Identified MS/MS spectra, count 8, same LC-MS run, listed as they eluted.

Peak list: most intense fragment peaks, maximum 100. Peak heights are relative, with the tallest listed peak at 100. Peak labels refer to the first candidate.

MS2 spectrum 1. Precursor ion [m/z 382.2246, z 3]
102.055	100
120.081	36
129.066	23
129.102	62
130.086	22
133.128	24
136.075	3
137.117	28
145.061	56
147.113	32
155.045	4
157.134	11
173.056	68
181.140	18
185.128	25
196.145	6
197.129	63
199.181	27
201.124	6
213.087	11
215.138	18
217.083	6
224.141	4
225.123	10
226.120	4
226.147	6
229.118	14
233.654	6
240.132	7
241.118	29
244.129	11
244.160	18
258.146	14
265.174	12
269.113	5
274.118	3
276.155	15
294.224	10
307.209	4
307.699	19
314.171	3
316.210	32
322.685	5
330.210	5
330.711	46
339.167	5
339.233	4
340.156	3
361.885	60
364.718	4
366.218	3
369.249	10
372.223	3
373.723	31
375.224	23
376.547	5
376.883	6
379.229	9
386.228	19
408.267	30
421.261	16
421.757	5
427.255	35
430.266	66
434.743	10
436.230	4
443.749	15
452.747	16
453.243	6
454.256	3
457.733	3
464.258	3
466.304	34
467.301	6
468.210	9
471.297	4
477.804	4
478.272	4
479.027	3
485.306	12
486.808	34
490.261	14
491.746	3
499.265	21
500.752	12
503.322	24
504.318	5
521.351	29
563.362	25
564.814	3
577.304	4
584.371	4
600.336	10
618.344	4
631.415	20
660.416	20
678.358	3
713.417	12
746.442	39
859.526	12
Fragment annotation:
- y1 +K, 147.113
- y2 +E, 276.155
- y3 +V, 375.224
- y4 +K, 503.322
- y5 +K, 631.415
- y5^2, 316.210
- y6 +D, 746.442
- y6^2, 373.723
- y7 +L, 859.526
- y7^2, 430.266
- y8^2 +I, 486.808
- b1 +[Carbamyl]-E, 173.056
- y1-H2O, 129.102
- y1-NH3, 130.086
- y4-H2O, 485.306
- y5-H2O^2, 307.209
- y5-NH3^2, 307.699
- y6-H2O^2, 364.718
- y7-H2O^2, 421.261
- y7-NH3^2, 421.757
- y8-H2O^2, 477.804
- a1, 145.061
- a2, 258.146
- parent-NH3^3, 376.547
- int(DKK), 372.223
- int(DKKV), 471.297
- immonium E, 102.055
- parent-NH3^3 M+1, 376.883
Call: [Carbamyl]-EILDKKVEK
Conf.: 99%
Bond coverage: 8 of 8

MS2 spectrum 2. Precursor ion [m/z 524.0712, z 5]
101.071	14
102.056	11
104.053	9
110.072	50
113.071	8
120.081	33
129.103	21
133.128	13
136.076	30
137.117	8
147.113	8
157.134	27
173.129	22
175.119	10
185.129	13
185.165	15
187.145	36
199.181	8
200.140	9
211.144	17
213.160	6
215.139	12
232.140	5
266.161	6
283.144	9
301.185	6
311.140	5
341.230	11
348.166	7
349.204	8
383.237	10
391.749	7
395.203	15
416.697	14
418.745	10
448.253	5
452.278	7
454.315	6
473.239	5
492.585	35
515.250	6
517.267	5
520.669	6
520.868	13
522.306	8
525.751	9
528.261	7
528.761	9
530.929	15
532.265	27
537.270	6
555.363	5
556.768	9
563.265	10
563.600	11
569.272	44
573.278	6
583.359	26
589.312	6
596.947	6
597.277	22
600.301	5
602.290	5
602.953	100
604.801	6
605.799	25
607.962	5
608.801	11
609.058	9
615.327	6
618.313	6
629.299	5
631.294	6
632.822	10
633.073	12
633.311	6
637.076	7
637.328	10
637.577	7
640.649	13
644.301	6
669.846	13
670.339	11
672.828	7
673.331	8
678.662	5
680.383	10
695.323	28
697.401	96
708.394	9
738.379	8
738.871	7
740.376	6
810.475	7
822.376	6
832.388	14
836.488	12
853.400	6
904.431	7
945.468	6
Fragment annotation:
- y1 +R, 175.119
- y2 +G, 232.140
- y3 +Y, 395.203
- y4 +H, 532.265
- y5 +Y, 695.323
- y5^2, 348.166
- y6 +H, 832.388
- y6^2, 416.697
- y7 +I, 945.468
- y7^2, 473.239
- y8^2 +Q, 537.270
- y9^2 +H, 605.799
- y10^2 +K, 669.846
- y11^2 +H, 738.379
- y11^3, 492.585
- y12^3 +D, 530.929
- y13^2 +D, 853.400
- y13^3, 569.272
- y14^3 +T, 602.953
- y15^3 +I, 640.649
- y16^3 +N, 678.662
- b2 +AL, 185.129
- b3 +R, 341.230
- b4 +L, 454.315
- b5 +E, 583.359
- b6 +N, 697.401
- b6^2, 349.204
- y8-NH3^2, 528.761
- a2, 157.134
- a5, 555.363
- parent-NH3^5, 520.669
- int(IT-CO), 187.145
- int(IT), 215.139
- int(HK), 266.161
- immonium Q, 101.071
- immonium E, 102.056
- immonium H, 110.072
- immonium Y, 136.076
- parent-NH3^5 M+1, 520.868
Call: ALRLENITDDHKHQIHYHYGR
Conf.: 99%
Bond coverage: 19 of 20

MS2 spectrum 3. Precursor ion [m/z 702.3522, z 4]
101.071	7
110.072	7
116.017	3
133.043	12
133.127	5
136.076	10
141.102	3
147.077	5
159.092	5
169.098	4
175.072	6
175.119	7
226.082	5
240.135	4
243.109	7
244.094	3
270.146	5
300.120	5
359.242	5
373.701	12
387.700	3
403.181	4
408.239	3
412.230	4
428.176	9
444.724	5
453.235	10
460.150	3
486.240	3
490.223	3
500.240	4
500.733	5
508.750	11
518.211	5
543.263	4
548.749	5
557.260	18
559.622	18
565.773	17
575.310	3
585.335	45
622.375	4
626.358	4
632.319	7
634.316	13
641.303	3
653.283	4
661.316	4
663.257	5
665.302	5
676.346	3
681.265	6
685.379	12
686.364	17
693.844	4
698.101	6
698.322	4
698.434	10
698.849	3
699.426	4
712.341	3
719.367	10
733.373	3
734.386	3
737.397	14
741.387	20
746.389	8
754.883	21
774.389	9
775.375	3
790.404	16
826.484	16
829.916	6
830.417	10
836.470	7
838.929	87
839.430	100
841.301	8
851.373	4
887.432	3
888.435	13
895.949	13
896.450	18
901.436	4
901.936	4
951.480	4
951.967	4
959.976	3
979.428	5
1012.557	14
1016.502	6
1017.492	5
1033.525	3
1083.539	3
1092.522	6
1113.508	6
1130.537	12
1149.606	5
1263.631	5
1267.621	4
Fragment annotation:
- y1 +R, 175.119
- y3 +LA, 359.242
- y5 +PE, 585.335
- y7 +QI, 826.484
- y8 +W, 1012.557
- y9 +H, 1149.606
- y9^2, 575.310
- y12^2 +SSN, 719.367
- y13^2 +A, 754.883
- y14^2 +A, 790.404
- y15^2 +P, 838.929
- y15^3, 559.622
- y16^2 +N, 895.949
- y17^2 +Q, 959.976
- b5, 661.316
- b6 +I, 774.389
- b6^2, 387.700
- b7 +N, 888.435
- b7^2, 444.724
- b8 +Q, 1016.502
- b8^2, 508.750
- b9 +N, 1130.537
- b9^2, 565.773
- b13^3, 486.240
- y15-H2O^2, 829.916
- y15-NH3^2, 830.417
- y16-NH3^2, 887.432
- b8-NH3^2, 500.240
- b9-NH3, 1113.508
- b9-NH3^2, 557.260
- b11-NH3^2, 641.303
- parent-NH3^4, 698.101
- int(PA-CO), 141.102
- int(SS-CO), 147.077
- int(PA), 169.098
- int(SS), 175.072
- int(PAA), 240.135
- int(NQ), 243.109
- immonium Q, 101.071
- immonium H, 110.072
- immonium C(cam), 133.043
- immonium W, 159.092
- y15^2 M+1, 839.430
- y16^2 M+1, 896.450
Call: RKSEC[Carbamidomethyl]INQNPAASSNHWQIPELAR
Conf.: 99%
Bond coverage: 15 of 23

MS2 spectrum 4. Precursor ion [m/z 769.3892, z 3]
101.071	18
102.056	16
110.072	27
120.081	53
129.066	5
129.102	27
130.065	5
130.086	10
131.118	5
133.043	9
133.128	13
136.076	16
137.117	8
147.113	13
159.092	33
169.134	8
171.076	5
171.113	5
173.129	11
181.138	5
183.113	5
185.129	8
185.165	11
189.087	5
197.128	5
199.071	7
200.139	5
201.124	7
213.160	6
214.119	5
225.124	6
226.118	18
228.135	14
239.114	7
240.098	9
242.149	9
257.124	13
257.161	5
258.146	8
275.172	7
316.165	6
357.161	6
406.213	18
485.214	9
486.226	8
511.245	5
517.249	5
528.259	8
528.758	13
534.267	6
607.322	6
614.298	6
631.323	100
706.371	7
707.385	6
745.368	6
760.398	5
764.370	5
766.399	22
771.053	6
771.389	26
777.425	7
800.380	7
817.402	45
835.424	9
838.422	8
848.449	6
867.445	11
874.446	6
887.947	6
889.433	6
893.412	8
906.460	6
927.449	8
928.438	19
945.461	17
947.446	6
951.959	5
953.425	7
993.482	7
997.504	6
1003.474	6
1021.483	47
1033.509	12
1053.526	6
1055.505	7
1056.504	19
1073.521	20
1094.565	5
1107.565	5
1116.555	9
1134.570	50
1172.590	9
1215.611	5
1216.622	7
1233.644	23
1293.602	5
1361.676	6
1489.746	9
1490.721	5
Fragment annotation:
- y1 +K, 147.113
- y2 +Q, 275.172
- y3 +M, 406.213
- y4 +Q, 534.267
- y5 +P, 631.323
- y5^2, 316.165
- y6 +W, 817.402
- y7 +Q, 945.461
- y8 +Q, 1073.521
- y9 +V, 1172.590
- b6, 706.371
- b7 +E, 835.424
- b9 +GE, 1021.483
- b9^2, 511.245
- b10 +L, 1134.570
- b11 +V, 1233.644
- b13 +QQ, 1489.746
- b14^2 +W, 838.422
- y1-H2O, 129.102
- y1-NH3, 130.086
- y2-H2O, 257.161
- y2-NH3, 258.146
- y4-NH3, 517.249
- y5-NH3, 614.298
- y6-NH3, 800.380
- y7-NH3, 928.438
- y8-NH3, 1056.504
- b9-H2O, 1003.474
- b10-H2O, 1116.555
- b11-H2O, 1215.611
- b11-NH3, 1216.622
- a9, 993.482
- int(LV-CO), 185.165
- int(VQ-CO), 200.139
- int(LV), 213.160
- int(PQ), 226.118
- int(VQ), 228.135
- int(QQ), 257.124
- int(PQM), 357.161
- int(PQMQ), 485.214
- immonium Q, 101.071
- immonium E, 102.056
- immonium F, 120.081
- immonium W, 159.092
Call: KITFTDEGELVQQWPQMQK
Conf.: 99%
Bond coverage: 12 of 18

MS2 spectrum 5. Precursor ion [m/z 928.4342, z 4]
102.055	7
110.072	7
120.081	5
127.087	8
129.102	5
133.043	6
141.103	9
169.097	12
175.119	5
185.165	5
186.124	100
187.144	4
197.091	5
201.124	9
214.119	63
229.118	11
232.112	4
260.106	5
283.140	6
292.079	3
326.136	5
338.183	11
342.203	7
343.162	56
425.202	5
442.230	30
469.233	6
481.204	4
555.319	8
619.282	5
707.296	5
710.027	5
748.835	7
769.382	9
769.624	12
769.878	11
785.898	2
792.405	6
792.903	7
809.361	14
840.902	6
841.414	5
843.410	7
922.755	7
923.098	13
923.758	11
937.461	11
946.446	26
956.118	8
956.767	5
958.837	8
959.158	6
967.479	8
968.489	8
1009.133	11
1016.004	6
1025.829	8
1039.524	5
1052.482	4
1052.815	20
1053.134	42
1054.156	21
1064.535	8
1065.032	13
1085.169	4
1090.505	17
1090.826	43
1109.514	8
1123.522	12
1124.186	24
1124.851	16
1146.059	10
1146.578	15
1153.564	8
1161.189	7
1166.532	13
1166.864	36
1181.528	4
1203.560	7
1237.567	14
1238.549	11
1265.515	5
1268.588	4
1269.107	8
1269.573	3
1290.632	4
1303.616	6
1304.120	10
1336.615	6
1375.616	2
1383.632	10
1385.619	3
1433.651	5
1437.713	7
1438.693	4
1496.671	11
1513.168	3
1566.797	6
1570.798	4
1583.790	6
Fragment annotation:
- y1 +R, 175.119
- y2 +Y, 338.183
- y6, 809.361
- y7 +K, 937.461
- y7^2, 469.233
- y8 +D, 1052.482
- y9 +G, 1109.514
- y11 +GA, 1237.567
- y11^2, 619.282
- y12 +V, 1336.615
- y13 +C[Carbamidomethyl], 1496.671
- y13^2, 748.835
- y15^2 +AI, 840.902
- y17^2 +PN, 946.446
- y21^2, 1146.059
- y22^2 +D, 1203.560
- y24^2 +AE, 1303.616
- y25^2 +C[Carbamidomethyl], 1383.632
- y25^3, 922.755
- y27^2 +C[Carbamidomethyl]V, 1513.168
- y27^3, 1009.133
- y28^3 +M, 1052.815
- y29^3 +I, 1090.505
- y30^3 +V, 1123.522
- y31^3 +E, 1166.532
- b2 +NV, 214.119
- b3 +E, 343.162
- b4 +V, 442.230
- b5 +I, 555.319
- b2-NH3, 197.091
- b3-NH3, 326.136
- b4-NH3, 425.202
- a2, 186.124
- int(VE-CO), 201.124
- int(VE), 229.118
- int(C[Carbamidomethyl]V-CO), 232.112
- int(C[Carbamidomethyl]V), 260.106
- int(PNA), 283.140
- int(MC[Carbamidomethyl]), 292.079
- int(EVI), 342.203
- immonium E, 102.055
- immonium C(cam), 133.043
- y25^3 M+1, 923.098
- y31^3 M+1, 1166.864
- y24^2 M+1, 1304.120
Call: NVEVIMC[Carbamidomethyl]VC[Carbamidomethyl]AEDGKTLPNAIC[Carbamidomethyl]VGAGDKPMNEYR
Conf.: 98%
Bond coverage: 20 of 32

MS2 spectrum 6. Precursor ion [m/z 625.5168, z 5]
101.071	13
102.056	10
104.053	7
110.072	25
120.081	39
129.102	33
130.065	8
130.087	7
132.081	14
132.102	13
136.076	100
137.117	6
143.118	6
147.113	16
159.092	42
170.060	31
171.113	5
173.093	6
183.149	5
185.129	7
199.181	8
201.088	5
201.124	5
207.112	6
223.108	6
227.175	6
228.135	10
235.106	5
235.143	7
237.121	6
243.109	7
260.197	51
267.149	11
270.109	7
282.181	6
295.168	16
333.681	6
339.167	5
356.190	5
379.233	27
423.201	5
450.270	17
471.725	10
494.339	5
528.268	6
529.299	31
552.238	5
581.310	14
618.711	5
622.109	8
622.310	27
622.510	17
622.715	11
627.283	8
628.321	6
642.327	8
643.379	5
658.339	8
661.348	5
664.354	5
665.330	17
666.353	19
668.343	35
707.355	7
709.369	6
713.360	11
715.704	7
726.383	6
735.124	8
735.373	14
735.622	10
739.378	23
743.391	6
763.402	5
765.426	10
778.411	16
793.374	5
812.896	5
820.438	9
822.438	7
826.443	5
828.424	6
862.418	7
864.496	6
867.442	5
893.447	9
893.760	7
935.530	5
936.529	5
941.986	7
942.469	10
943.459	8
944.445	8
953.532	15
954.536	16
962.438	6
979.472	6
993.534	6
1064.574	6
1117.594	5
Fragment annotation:
- y1 +K, 147.113
- y2 +L, 260.197
- y5 +PGD, 529.299
- y6 +H, 666.353
- y6^2, 333.681
- y7 +V, 765.426
- y8 +V, 864.496
- y9 +E, 993.534
- y10 +A, 1064.574
- y14^2, 763.402
- y17^2 +DLE, 941.986
- y17^3, 628.321
- y18^3 +V, 661.348
- y19^3 +Y, 715.704
- y20^3 +A, 739.378
- b9, 979.472
- y1-H2O, 129.102
- y1-NH3, 130.087
- y11-H2O, 1117.594
- b6-NH3, 627.283
- b9-NH3, 962.438
- parent-NH3^5, 622.109
- int(PGD), 270.109
- immonium E, 102.056
- immonium H, 110.072
- immonium F, 120.081
- immonium Y, 136.076
- immonium W, 159.092
- parent-NH3^5 M+1, 622.310
- parent-NH3^5 M+2, 622.510
- parent-NH3^5 M+3, 622.715
Call: WGGNKTYTAYVDLEKDFAAEVVHPGDLK
Conf.: 90%
Bond coverage: 13 of 27

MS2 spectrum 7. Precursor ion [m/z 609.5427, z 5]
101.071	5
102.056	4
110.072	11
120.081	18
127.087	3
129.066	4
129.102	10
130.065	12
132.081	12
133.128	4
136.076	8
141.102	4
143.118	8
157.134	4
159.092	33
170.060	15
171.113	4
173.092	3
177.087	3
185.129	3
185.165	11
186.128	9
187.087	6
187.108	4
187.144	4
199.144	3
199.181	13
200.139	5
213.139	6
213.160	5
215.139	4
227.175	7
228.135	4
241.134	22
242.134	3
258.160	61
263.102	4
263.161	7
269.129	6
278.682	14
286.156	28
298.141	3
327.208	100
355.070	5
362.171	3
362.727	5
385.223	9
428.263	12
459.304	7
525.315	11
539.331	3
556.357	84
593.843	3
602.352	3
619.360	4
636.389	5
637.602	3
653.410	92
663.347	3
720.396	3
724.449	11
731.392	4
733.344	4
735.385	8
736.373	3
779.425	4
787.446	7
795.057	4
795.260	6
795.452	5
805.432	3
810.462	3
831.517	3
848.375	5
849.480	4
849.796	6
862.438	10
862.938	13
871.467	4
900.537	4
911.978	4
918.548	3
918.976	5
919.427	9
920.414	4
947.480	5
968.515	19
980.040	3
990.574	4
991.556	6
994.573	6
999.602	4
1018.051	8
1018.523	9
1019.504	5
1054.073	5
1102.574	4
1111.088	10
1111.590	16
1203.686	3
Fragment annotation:
- y4, 459.304
- y5 +P, 556.357
- y5^2, 278.682
- y6 +P, 653.410
- y6^2, 327.208
- y7 +A, 724.449
- y7^2, 362.727
- y16^2, 871.467
- y22^3, 779.425
- b2 +WV, 286.156
- b3 +V, 385.223
- b11, 1203.686
- b11^2, 602.352
- b18^2, 980.040
- b20^2 +FD, 1111.088
- y1-H2O, 129.102
- y5-NH3, 539.331
- y6-NH3, 636.389
- b20-NH3^2, 1102.574
- a2, 258.160
- int(VA-CO), 143.118
- int(AL-CO), 157.134
- int(VA), 171.113
- int(AL), 185.129
- int(VL-CO), 185.165
- int(SV), 187.108
- int(VV), 199.144
- int(VL), 213.160
- int(FD), 263.102
- int(VFD), 362.171
- int(PLHSAL), 619.360
- immonium Q, 101.071
- immonium H, 110.072
- immonium F, 120.081
- immonium W, 159.092
- b20^2 M+1, 1111.590
Call: WVVLPLHSALSVADQDKVFDVAPPGVRK
Conf.: 90%
Bond coverage: 11 of 27

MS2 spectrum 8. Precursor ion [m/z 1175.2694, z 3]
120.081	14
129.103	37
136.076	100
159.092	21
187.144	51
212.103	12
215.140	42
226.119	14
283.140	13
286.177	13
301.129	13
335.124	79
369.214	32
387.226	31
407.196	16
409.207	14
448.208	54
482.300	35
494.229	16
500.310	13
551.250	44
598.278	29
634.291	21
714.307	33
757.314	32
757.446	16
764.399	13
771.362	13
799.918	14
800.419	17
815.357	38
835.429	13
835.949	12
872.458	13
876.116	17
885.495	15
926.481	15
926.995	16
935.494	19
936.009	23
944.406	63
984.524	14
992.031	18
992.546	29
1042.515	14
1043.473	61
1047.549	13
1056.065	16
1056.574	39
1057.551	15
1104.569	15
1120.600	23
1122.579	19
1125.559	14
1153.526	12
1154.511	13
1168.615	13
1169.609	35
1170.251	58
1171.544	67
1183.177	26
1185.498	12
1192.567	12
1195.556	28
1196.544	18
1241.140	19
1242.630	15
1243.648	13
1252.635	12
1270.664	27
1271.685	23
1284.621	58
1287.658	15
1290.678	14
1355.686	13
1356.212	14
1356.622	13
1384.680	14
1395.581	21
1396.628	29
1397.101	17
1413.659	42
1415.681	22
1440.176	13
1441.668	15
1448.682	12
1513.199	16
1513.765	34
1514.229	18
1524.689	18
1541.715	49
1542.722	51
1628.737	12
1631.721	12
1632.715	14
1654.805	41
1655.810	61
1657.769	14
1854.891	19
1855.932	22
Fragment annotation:
- y3 +MEK, 407.196
- y4 +S, 494.229
- y5 +G, 551.250
- y6 +Y, 714.307
- y7 +T, 815.357
- y8 +E, 944.406
- y9 +V, 1043.473
- y10 +Q, 1171.544
- y11 +L, 1284.621
- y12 +E, 1413.659
- y13 +Q, 1541.715
- y13^2, 771.362
- y14 +L, 1654.805
- y16 +SI, 1854.891
- y26^2, 1448.682
- b2 +TL, 215.140
- b3 +A, 286.177
- b4 +T, 387.226
- b5 +I, 500.310
- b7 +KE, 757.446
- b8 +Q, 885.495
- b10 +NG, 1056.574
- b12 +DV, 1270.664
- b14^2 +KE, 764.399
- b15^2 +A, 799.918
- b16^2 +A, 835.429
- b18^2 +SI, 935.494
- b19^2 +L, 992.031
- b20^2 +Q, 1056.065
- b21^2 +E, 1120.600
- b23^2 +LQ, 1241.140
- b24^2 +V, 1290.678
- y1-H2O, 129.103
- y10-H2O, 1153.526
- y10-NH3, 1154.511
- y11-NH3^2, 634.291
- y12-NH3, 1396.628
- y13-NH3, 1524.689
- y26-NH3^2, 1440.176
- b4-H2O, 369.214
- b5-H2O, 482.300
- b12-H2O, 1252.635
- b18-H2O^2, 926.481
- b18-NH3^2, 926.995
- b20-NH3^2, 1047.549
- b22-NH3^2, 1168.615
- a2, 187.144
- parent-NH3^3, 1169.609
- immonium Y, 136.076
- b15^2 M+1, 800.419
- y13 M+1, 1542.722
- y14 M+1, 1655.810
Call: TLATIKEQNGDVKEAASILQELQVETYGSMEK
Conf.: 99%
Bond coverage: 24 of 31

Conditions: Biological source: Homo sapiens. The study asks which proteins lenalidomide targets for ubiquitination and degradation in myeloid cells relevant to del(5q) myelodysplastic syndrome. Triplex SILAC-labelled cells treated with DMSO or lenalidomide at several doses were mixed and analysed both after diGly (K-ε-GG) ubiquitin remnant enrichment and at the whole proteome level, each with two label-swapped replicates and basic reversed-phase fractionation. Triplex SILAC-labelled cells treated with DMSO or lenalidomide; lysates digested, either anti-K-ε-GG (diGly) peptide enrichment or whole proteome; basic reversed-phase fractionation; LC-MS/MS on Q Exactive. Recorded for this sample: extract: whole proteome; method: triplex SILAC (light/medium/heavy), basic reversed-phase fractionation, Q Exactive; silac mix: light DMSO, medium lenalidomide 1 uM, heavy lenalidomide 10 uM; fraction: 10. Proteolytic enzyme: trypsin. These are HCD spectra.